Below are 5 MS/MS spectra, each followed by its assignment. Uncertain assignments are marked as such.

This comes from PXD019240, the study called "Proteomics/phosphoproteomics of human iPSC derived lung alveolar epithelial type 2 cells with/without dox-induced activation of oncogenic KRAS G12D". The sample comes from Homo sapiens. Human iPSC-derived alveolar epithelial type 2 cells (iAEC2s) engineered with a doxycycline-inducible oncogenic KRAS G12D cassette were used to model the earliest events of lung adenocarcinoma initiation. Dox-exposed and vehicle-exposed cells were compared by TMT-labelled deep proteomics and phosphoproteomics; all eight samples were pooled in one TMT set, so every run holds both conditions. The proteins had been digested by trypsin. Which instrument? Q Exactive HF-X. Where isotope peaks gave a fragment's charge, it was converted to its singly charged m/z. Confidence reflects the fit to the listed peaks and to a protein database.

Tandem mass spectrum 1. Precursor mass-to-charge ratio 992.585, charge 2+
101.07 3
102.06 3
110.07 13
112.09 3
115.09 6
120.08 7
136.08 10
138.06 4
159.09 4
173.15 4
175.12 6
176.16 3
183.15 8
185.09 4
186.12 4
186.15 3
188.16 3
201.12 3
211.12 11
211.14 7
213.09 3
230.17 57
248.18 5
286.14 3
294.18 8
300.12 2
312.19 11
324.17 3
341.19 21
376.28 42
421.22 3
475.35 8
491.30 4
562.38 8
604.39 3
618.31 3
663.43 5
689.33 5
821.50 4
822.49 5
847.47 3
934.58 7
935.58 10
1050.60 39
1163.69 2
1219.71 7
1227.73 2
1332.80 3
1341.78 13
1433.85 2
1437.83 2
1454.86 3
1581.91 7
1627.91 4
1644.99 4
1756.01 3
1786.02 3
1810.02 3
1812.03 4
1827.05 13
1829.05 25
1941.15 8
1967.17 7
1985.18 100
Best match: (ac)-AARPITLGIDLGTTSVK(tmt)
How sure: 0.99
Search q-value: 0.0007 | Protein's organism: Homo sapiens
Peak annotations:
| m/z | ion |
|---|---|
| 376.28 | y1 |
| 475.35 | y2 |
| 562.38 | y3 |
| 663.43 | y4 |
| 821.50 | y6 |
| 934.58 | y7 |
| 1219.71 | y10 |
| 1332.80 | y11 |
| 1433.85 | y12 |
| 185.09 | b2 |
| 341.19 | b3 |
| 1050.60 | b10 |
| 1163.69 | b11 |
| 324.17 | b3-17 |
| 421.22 | b4-17 |
| 286.14 | internal-GID |
| 294.18 | internal-PIT-18 |
| 312.19 | internal-PIT |
| 112.09 | imm R-17 |
| 230.17 | tag ion |

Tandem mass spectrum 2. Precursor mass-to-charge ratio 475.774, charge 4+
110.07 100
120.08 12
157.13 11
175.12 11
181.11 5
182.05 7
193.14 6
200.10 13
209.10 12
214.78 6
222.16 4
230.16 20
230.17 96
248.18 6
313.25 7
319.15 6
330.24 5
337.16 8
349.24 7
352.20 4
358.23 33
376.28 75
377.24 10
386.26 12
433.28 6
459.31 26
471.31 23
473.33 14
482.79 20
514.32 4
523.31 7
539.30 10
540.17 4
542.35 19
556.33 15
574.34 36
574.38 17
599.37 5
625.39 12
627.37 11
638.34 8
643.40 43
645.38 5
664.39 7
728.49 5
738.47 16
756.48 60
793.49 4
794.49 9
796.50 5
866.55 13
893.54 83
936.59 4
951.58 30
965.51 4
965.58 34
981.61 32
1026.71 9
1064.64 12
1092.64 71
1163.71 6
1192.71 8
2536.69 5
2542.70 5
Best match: (tmt)-QIATLHAQVADM(ox)K(tmt)
How sure: 0.99
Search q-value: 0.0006 | Protein's organism: Homo sapiens
Peak annotations:
| m/z | ion |
|---|---|
| 376.28 | y1 |
| 523.31 | y2 |
| 638.34 | y3 |
| 358.23 | b1 |
| 471.31 | b2 |
| 542.35 | b3 |
| 643.40 | b4 |
| 756.48 | b5 |
| 893.54 | b6 |
| 482.79 | b7^2 |
| 1092.64 | b8 |
| 459.31 | y2-64 |
| 574.34 | y3-64 |
| 645.38 | y4-64 |
| 625.39 | b4-18 |
| 738.47 | b5-18 |
| 330.24 | a1 |
| 728.49 | a5 |
| 1064.64 | a8 |
| 181.11 | internal-HA-28 |
| 200.10 | internal-AQ |
| 209.10 | internal-HA |
| 337.16 | internal-HAQ |
| 352.20 | internal-TLH |
| 110.07 | imm H |
| 230.17 | tag ion |

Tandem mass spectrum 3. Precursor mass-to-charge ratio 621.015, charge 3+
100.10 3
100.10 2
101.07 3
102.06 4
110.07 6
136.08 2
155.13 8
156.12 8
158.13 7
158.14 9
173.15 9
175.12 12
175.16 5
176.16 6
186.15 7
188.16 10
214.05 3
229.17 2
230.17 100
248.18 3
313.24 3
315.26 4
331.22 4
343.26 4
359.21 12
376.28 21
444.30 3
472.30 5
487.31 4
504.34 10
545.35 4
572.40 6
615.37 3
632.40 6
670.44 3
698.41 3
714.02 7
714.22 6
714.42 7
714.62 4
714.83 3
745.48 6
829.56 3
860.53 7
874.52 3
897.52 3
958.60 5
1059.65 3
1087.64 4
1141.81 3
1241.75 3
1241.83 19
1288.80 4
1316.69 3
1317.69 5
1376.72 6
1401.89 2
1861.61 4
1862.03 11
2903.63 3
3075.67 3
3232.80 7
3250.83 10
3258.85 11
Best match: (tmt)-ITTPYMTK(tmt)YER
How sure: 0.40
Peak annotations:
| m/z | ion |
|---|---|
| 175.12 | y1 |
| 1316.69 | y8 |
| 343.26 | b1 |
| 444.30 | b2 |
| 545.35 | b3 |
| 315.26 | a1 |
| 102.06 | imm E |
| 136.08 | imm Y |
| 230.17 | tag ion |

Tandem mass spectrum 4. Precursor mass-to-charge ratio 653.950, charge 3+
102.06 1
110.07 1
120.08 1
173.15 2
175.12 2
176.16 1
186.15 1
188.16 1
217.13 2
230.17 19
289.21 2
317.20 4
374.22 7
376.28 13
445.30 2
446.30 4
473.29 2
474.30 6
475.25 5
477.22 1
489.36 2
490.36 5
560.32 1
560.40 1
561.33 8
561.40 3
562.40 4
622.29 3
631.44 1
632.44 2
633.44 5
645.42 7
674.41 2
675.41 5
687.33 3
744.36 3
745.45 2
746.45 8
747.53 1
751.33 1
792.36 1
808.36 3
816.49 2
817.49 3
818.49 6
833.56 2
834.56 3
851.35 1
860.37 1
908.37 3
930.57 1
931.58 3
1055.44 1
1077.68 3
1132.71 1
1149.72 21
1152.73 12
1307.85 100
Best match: (tmt)-MGGM(ox)EGPFGGGMENMGR
How sure: 0.85
Also possible: (tmt)-M(ox)GGMEGPFGGGMENMGR - 0.05
The site of the modification is ambiguous.
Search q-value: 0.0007 | Protein's organism: Homo sapiens
Peak annotations for the leading candidate:
| m/z | ion |
|---|---|
| 175.12 | y1 |
| 477.22 | y4 |
| 851.35 | y8 |
| 908.37 | y9 |
| 1055.44 | y10 |
| 475.25 | b3 |
| 622.29 | b4 |
| 751.33 | b5 |
| 808.36 | b6 |
| 687.33 | b5-64 |
| 744.36 | b6-64 |
| 102.06 | imm E |
| 120.08 | imm F |
| 230.17 | tag ion |

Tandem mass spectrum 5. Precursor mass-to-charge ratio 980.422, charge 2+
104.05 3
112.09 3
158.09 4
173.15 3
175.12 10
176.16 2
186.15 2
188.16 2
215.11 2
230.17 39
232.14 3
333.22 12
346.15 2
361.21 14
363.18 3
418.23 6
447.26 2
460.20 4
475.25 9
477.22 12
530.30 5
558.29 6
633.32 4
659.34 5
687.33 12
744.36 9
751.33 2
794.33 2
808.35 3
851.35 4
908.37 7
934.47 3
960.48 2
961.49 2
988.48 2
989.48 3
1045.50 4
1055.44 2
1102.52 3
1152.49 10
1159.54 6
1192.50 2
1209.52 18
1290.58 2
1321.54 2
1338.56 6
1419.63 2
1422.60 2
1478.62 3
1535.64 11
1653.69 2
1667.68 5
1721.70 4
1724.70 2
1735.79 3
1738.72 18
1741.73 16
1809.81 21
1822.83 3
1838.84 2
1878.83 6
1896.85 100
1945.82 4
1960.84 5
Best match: (tmt)-MGGM(ox)EGPFGGGMENMGR
How sure: 0.99
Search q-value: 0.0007 | Protein's organism: Homo sapiens
Peak annotations:
| m/z | ion |
|---|---|
| 175.12 | y1 |
| 232.14 | y2 |
| 363.18 | y3 |
| 477.22 | y4 |
| 794.33 | y7 |
| 851.35 | y8 |
| 908.37 | y9 |
| 1055.44 | y10 |
| 1152.49 | y11 |
| 1209.52 | y12 |
| 1338.56 | y13 |
| 361.21 | b1 |
| 418.23 | b2 |
| 475.25 | b3 |
| 751.33 | b5 |
| 808.35 | b6 |
| 158.09 | y1-17 |
| 215.11 | y2-17 |
| 346.15 | y3-17 |
| 460.20 | y4-17 |
| 1192.50 | y12-17 |
| 1321.54 | y13-17 |
| 1478.62 | y15-64 |
| 1535.64 | y16-64 |
| 558.29 | b4-64 |
| 687.33 | b5-64 |
| 744.36 | b6-64 |
| 988.48 | b8-64 |
| 1045.50 | b9-64 |
| 1102.52 | b10-64 |
| 1159.54 | b11-64 |
| 1290.58 | b12-64 |
| 1419.63 | b13-64 |
| 333.22 | a1 |
| 447.26 | a3 |
| 104.05 | imm M |
| 112.09 | imm R-17 |
| 230.17 | tag ion |
| 989.48 | b8-64 M+1 |